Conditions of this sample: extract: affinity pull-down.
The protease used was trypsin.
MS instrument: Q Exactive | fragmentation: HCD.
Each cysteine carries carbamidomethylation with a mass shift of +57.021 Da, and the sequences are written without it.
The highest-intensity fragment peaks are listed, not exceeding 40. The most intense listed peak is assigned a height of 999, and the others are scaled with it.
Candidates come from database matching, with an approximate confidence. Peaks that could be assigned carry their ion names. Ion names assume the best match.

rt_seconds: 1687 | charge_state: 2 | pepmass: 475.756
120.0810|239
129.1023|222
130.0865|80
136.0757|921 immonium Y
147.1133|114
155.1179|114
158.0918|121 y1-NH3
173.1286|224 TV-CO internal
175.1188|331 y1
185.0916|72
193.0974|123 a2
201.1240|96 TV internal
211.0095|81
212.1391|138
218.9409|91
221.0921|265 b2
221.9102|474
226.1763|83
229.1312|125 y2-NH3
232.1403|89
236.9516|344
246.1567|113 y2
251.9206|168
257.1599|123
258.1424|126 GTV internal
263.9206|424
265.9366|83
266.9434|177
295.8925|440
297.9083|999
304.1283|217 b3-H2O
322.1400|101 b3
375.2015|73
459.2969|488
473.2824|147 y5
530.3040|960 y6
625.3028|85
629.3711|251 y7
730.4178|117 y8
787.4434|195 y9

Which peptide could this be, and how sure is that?
YGTVGGGLAR
ID confidence: 99%